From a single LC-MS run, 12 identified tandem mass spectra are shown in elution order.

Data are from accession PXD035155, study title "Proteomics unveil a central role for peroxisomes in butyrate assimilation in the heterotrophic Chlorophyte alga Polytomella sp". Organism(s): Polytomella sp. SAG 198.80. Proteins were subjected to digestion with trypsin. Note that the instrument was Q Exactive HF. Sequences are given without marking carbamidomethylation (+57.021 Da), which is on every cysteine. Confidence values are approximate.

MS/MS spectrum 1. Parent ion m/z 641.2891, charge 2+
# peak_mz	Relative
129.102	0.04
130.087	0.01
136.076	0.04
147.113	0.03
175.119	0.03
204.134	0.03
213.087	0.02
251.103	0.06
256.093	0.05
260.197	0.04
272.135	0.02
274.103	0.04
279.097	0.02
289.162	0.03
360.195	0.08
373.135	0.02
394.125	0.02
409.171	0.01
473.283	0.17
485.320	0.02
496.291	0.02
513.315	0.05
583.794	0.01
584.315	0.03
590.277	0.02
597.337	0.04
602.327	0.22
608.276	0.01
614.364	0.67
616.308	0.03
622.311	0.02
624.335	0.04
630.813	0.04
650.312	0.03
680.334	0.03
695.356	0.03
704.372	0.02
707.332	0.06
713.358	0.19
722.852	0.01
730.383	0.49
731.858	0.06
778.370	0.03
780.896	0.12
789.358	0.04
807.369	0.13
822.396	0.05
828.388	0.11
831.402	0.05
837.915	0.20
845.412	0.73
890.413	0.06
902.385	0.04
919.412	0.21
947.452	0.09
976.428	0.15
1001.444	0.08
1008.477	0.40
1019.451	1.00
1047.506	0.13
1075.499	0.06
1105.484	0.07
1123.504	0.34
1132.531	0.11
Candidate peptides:
- ASDYDQELANR 0.99
PTMs: none; Formula: C52H80N16O22
Marked peaks: Imm-Y at 136.08 | y1 at 175.12 | internal DY-CO at 251.10 | b3-H2O at 256.09 | y2-NH3 at 272.14 | b3 at 274.10 | internal DY at 279.10 | y2 at 289.16 | internal DQE at 373.14 | internal DYD at 394.13 | y4 at 473.28 | y5-H2O at 584.32 | y5 at 602.33 | y6-NH3 at 713.36 | y6 at 730.38 | y7-NH3 at 828.39 | y7 at 845.41 | y8 at 1008.48 | y9-H2O at 1105.48 | y9 at 1123.50

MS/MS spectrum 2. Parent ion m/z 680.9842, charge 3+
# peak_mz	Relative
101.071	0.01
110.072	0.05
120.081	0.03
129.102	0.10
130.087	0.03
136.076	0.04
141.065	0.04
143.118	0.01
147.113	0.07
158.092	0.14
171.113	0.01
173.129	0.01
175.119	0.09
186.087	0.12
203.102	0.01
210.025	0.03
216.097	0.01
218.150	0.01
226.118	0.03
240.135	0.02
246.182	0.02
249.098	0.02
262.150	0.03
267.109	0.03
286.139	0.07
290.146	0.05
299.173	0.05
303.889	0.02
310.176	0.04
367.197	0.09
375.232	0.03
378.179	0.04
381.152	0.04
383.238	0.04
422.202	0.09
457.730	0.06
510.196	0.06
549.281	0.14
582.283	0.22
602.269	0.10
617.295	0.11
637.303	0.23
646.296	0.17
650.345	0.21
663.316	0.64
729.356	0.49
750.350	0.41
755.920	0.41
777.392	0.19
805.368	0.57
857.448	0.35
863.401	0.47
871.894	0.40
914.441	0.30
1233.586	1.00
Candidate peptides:
- NAIDQHEGGFDKFSQGYK 0.99
PTMs: none; Formula: C90H129N25O30
Marked peaks: Imm-Q at 101.07 | Imm-H at 110.07 | Imm-F at 120.08 | y1-H2O at 129.10 | y1-NH3 at 130.09 | Imm-Y at 136.08 | y1 at 147.11 | a2 at 158.09 | b2 at 186.09 | internal SQ at 216.10 | internal HE-H2O at 249.10 | internal HE at 267.11 | b3 at 299.17 | y2 at 310.18 | y3 at 367.20 | internal DQH at 381.15 | internal DQHE at 510.20 | y5 at 582.28 | y11++ at 617.30 | y6 at 729.36 | y13++ at 750.35 | y14-H2O++ at 805.37 | y7 at 857.45 | y15++ at 871.89 | y11 at 1233.59

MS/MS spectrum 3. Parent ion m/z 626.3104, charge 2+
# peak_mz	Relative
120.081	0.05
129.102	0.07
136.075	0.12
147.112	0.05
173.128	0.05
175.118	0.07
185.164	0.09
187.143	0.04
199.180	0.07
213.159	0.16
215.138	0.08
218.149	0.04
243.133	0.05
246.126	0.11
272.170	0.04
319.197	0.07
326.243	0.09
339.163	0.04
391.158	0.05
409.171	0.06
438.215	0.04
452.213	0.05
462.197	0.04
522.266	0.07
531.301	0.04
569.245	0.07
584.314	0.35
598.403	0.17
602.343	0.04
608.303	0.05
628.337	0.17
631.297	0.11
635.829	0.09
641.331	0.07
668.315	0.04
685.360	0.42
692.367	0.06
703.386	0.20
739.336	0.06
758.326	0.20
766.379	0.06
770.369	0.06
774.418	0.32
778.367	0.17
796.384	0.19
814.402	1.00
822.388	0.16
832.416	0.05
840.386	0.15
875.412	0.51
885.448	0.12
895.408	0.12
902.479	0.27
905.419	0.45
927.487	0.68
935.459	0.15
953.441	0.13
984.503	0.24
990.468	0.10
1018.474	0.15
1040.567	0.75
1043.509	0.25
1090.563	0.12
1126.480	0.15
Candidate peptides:
- DAYQATAWAVR 0.90
PTMs: none; Formula: C56H82N16O17
Marked peaks: Imm-Y at 136.08 | y1 at 175.12 | y4 at 531.30 | y5 at 602.34 | y6 at 703.39 | y7 at 774.42 | y8-NH3 at 885.45 | y8 at 902.48

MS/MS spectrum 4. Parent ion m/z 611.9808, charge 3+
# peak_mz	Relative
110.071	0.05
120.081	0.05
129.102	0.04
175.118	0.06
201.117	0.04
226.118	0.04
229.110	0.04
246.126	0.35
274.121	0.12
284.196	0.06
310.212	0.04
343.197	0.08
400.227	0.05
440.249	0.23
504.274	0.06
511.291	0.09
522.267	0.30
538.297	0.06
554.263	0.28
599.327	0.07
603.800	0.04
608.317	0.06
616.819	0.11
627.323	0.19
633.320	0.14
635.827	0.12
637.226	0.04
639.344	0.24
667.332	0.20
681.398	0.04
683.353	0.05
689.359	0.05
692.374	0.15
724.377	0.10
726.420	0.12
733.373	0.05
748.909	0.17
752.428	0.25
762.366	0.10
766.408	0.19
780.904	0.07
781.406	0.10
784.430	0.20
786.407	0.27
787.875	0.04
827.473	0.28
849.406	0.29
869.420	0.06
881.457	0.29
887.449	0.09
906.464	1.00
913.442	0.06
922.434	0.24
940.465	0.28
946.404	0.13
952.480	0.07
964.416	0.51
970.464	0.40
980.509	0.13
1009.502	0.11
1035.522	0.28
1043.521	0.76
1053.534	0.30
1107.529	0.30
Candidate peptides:
- CILLGAVHGM[Oxidation]VESLYR 0.99
PTMs: oxidation on M10; Formula: C80H132N22O23S2
Marked peaks: Imm-H at 110.07 | y1 at 175.12 | a2 at 246.13 | b2 at 274.12 | internal LLG at 284.20 | y9-CH4SO++ at 522.27 | y4 at 538.30 | y9++ at 554.26 | y10++ at 603.80 | y13-CH4SO++ at 692.37 | y13++ at 724.38 | y6 at 766.41 | y8-CH4SO at 906.46 | y7 at 913.44 | y8 at 970.46 | y9-CH4SO at 1043.52 | y9 at 1107.53

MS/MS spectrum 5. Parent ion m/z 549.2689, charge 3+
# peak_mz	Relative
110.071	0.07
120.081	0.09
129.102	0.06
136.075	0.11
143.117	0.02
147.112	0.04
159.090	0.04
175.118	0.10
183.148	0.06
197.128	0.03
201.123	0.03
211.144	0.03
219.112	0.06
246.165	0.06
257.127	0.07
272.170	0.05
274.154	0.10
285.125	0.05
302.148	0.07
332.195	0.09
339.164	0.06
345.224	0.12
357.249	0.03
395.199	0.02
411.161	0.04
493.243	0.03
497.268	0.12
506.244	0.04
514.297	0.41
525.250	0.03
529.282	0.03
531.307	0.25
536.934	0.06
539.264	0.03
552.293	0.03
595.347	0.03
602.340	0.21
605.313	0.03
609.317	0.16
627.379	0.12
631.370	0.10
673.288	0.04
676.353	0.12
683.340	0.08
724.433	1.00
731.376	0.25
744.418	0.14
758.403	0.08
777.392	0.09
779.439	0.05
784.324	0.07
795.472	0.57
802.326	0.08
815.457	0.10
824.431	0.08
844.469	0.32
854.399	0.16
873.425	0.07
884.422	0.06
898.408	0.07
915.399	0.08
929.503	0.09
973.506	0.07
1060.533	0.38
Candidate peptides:
- YDLGHSEIEAWVAR 0.99
PTMs: none; Formula: C74H108N20O23
Marked peaks: Imm-H at 110.07 | Imm-Y at 136.08 | Imm-W at 159.09 | y1 at 175.12 | y3 at 345.22 | internal GHSE at 411.16 | y4 at 531.31 | y5 at 602.34 | b6 at 673.29 | y6 at 731.38 | b7-H2O at 784.32 | b7 at 802.33 | y7 at 844.47 | y8 at 973.51 | y9 at 1060.53

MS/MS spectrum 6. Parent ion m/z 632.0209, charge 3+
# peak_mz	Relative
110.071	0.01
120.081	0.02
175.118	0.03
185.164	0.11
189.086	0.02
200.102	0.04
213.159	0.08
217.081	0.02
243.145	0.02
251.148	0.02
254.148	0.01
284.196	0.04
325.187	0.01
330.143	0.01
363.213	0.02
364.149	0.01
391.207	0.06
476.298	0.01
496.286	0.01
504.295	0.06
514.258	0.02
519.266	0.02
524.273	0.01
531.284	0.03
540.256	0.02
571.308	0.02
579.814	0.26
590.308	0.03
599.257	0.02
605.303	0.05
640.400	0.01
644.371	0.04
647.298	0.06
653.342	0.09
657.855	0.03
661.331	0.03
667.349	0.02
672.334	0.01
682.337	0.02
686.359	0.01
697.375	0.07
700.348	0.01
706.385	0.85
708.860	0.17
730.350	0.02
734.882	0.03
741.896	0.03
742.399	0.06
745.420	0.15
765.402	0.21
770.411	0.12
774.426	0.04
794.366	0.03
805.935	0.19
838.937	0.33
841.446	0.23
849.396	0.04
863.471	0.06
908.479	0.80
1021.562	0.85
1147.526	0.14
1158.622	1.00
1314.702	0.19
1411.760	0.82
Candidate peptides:
- VLAAGAPGVHLYTLNLER 0.99
PTMs: none; Formula: C86H140N24O24
Marked peaks: Imm-H at 110.07 | y1 at 175.12 | a2 at 185.16 | internal AAG at 200.10 | b2 at 213.16 | internal HL at 251.15 | internal PGV at 254.15 | b3 at 284.20 | internal APGV at 325.19 | internal PGVH at 391.21 | y4-NH3 at 514.26 | y4 at 531.28 | y9-NH3++ at 571.31 | y9++ at 579.81 | y5 at 644.37 | y11++ at 657.86 | internal PGVHLY at 667.35 | y12-H2O++ at 697.38 | y12++ at 706.39 | y13++ at 741.90 | y6 at 745.42 | y14++ at 770.41 | y15++ at 805.94 | y16++ at 841.45 | y7 at 908.48 | y8 at 1021.56 | y9 at 1158.62 | y11 at 1314.70 | y12 at 1411.76

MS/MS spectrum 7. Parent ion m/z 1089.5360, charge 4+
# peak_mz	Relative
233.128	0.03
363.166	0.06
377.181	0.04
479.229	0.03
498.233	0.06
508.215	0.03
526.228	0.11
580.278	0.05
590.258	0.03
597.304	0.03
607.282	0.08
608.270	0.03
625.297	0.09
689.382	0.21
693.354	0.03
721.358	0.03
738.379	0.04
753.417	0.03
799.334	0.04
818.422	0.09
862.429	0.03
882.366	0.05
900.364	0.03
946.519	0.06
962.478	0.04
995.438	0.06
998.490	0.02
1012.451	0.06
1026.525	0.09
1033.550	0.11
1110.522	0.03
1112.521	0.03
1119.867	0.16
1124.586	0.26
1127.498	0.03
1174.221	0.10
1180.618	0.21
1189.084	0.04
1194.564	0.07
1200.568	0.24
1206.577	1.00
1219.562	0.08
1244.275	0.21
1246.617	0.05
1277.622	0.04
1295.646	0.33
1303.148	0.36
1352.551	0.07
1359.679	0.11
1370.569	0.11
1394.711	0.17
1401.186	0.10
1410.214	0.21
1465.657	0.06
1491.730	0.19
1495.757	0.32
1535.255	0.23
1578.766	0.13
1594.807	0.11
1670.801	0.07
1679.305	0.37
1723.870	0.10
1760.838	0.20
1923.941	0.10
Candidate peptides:
- TFNYVIPYGGSSSYTINNEPVKAEEVTVDFSKEPSASSLK 0.99
PTMs: none; Formula: C195H296N46O67
Marked peaks: b3 at 363.17 | internal NYV at 377.18 | a4 at 498.23 | b4-H2O at 508.22 | b4 at 526.23 | a5 at 597.30 | b5-H2O at 607.28 | b5-NH3 at 608.27 | b5 at 625.30 | y7 at 689.38 | b6-NH3 at 721.36 | b6 at 738.38 | y8 at 818.42 | y16++ at 862.43 | y9 at 946.52 | y18++ at 962.48 | b8 at 998.49 | y19++ at 1026.53 | y10 at 1033.55 | b10 at 1112.52 | y32+++ at 1119.87 | y21++ at 1124.59 | y33+++ at 1174.22 | y11 at 1180.62 | y34+++ at 1206.58 | y35+++ at 1244.28 | y12-H2O at 1277.62 | y12 at 1295.65 | y24++ at 1303.15 | y25++ at 1359.68 | y13 at 1394.71 | y26++ at 1410.21 | y27++ at 1491.73 | y14 at 1495.76 | y28++ at 1535.26 | y29++ at 1578.77 | y15 at 1594.81 | y32-NH3++ at 1670.80 | y32++ at 1679.31 | y16 at 1723.87 | y33++ at 1760.84 | y18 at 1923.94

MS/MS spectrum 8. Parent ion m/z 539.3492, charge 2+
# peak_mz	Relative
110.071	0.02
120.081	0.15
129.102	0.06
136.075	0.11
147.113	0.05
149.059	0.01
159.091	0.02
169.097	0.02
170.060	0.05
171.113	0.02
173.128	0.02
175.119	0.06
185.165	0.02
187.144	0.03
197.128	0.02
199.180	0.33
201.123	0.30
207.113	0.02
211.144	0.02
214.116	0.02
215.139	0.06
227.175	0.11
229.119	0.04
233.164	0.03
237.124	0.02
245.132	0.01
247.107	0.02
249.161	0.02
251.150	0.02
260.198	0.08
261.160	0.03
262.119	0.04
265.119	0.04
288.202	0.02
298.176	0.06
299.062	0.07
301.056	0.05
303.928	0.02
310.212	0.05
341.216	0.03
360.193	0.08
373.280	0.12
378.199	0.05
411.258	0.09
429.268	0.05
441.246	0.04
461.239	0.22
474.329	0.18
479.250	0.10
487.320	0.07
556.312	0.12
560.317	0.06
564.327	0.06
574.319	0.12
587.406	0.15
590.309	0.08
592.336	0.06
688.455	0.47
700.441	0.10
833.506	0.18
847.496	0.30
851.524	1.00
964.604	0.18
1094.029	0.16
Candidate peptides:
- LLYTLTLLK 0.99
PTMs: none; Formula: C53H92N10O13
Marked peaks: y1-H2O at 129.10 | Imm-Y at 136.08 | y1 at 147.11 | internal TL-CO at 187.14 | internal TL-H2O at 197.13 | a2 at 199.18 | internal TL at 215.14 | b2 at 227.18 | internal YT-CO at 237.12 | internal YT-H2O at 247.11 | y2 at 260.20 | internal YT at 265.12 | internal LYT-H2O at 360.19 | y3 at 373.28 | internal LYT at 378.20 | internal TLTL at 429.27 | y4 at 474.33 | internal YTLT at 479.25 | y5 at 587.41 | y6 at 688.46 | y7-H2O at 833.51 | y7 at 851.52 | y8 at 964.60

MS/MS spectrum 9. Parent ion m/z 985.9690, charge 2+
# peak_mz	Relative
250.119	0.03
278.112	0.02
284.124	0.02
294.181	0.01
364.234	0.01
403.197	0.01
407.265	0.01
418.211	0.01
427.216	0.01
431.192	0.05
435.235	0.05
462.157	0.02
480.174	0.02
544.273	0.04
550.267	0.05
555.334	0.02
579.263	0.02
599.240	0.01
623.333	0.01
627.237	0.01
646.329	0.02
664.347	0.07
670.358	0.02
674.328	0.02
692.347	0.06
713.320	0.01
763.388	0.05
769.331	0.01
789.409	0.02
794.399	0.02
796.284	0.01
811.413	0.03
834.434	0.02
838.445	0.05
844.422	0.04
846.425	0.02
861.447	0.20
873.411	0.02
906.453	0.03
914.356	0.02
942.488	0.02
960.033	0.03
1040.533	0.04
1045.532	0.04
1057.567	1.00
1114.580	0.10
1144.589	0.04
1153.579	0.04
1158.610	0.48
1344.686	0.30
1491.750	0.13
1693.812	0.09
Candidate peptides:
- NYSDFWTPVPVTEPYR 0.90
PTMs: none; Formula: C93H127N21O27
Marked peaks: a2 at 250.12 | b2 at 278.11 | internal PVP at 294.18 | y3-NH3 at 418.21 | internal PVTE at 427.22 | y3 at 435.24 | b4-H2O at 462.16 | b4 at 480.17 | a5 at 599.24 | internal PVPVTE at 623.33 | b5 at 627.24 | y11-NH3++ at 664.35 | b6-NH3 at 796.28 | y7-NH3 at 844.42 | y7 at 861.45 | b7 at 914.36 | y8-H2O at 942.49 | y9-NH3 at 1040.53 | y9 at 1057.57 | y10 at 1158.61 | y11 at 1344.69 | y12 at 1491.75 | y14 at 1693.81

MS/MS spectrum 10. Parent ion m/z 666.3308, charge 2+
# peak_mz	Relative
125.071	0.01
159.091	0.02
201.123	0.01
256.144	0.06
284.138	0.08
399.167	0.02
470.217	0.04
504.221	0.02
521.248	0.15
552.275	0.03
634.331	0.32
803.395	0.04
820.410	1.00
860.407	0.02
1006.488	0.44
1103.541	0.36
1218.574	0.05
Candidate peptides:
- IDPWWLSQMR 0.99
PTMs: none; Formula: C62H90N16O15S
Marked peaks: Imm-W at 159.09 | a2 at 201.12 | internal PW-CO at 256.14 | internal PW at 284.14 | internal DPW at 399.17 | internal PWW at 470.22 | y4-NH3 at 504.22 | y4 at 521.25 | y8++ at 552.28 | y5 at 634.33 | y6 at 820.41 | y7 at 1006.49 | y8 at 1103.54 | y9 at 1218.57

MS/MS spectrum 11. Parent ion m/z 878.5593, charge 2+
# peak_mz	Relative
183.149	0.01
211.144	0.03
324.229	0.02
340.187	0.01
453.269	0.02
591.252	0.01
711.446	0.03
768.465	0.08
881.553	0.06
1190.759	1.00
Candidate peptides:
- IEPLLPVLLGPLVINR 0.90
PTMs: none; Formula: C84H146N20O20
Marked peaks: internal PL-CO at 183.15 | internal PL at 211.14 | internal PLL at 324.23 | b3 at 340.19 | b4 at 453.27 | y6 at 711.45 | y7 at 768.47 | y8 at 881.55 | y11 at 1190.76

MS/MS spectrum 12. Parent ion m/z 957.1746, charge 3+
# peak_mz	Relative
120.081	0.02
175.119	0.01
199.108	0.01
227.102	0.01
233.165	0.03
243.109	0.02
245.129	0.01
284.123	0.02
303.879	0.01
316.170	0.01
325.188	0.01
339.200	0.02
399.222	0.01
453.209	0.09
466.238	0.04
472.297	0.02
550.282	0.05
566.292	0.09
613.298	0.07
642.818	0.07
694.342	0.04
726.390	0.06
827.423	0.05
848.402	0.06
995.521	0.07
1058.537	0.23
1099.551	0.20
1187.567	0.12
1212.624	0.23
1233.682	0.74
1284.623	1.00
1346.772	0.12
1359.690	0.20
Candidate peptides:
- IFPALFALHYEGLLPEGFQIFGYAR 0.90
PTMs: none; Formula: C142H201N31O33
Marked peaks: Imm-F at 120.08 | y1 at 175.12 | internal PE-CO at 199.11 | internal PE at 227.10 | a2 at 233.17 | internal FP at 245.13 | internal PEG at 284.12 | y4 at 466.24 | y5 at 613.30 | y11++ at 642.82 | y6 at 726.39 | y9 at 1058.54 | y10 at 1187.57 | y21-NH3++ at 1212.62 | y11 at 1284.62 | b12 at 1359.69